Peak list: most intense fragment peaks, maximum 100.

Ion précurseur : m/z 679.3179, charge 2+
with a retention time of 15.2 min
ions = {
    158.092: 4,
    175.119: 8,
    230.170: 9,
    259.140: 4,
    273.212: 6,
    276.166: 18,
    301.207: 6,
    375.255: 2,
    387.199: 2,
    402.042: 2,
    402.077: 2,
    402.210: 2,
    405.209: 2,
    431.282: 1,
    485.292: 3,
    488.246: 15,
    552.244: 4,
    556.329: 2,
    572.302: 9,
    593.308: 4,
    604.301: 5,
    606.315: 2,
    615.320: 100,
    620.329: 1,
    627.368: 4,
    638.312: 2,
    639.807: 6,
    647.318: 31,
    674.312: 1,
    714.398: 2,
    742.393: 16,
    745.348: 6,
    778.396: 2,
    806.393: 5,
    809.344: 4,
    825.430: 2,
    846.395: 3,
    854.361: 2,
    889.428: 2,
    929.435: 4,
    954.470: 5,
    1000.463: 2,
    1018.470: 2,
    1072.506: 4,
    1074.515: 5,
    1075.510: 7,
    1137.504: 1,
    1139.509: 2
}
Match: [+229.1629]-AM[+15.9949]TAADM[+15.9949]ETR
Certainty: 99%
Bond coverage: 7 of 9
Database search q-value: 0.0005
Protein: Calpain-5 (Capn5, Q8R4C0)
Location: 234-243
Protein's organism: Rattus norvegicus
Stretches of unproven order: M2-T3, A5-D6
What each peak is:
ion	m/z
y1	175.119
y2	276.166
y3	405.209
y4	552.244
y7	809.344
b1	301.207
b4	620.329
b6	806.393
y1-NH3	158.092
y2-NH3	259.140
y3-H2O	387.199
y4-CH4SO	488.246
y6-CH4SO	674.312
y7-CH4SO	745.348
y8-CH4SO	846.395
b3-CH4SO	485.292
b4-CH4SO	556.329
b5-CH4SO	627.368
b6-CH4SO	742.393
b7-CH4SO	889.428
b8-CH4SO	1018.470
a1	273.212
a6	778.396
precursor-CH4SO(2+)	647.318
tag ion	230.170

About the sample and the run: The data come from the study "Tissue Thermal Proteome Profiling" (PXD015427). In terms of species, the sample is from Rattus norvegicus. The protein sample was treated with trypsin for digestion. Note that the data were acquired on Q Exactive with HCD fragmentation.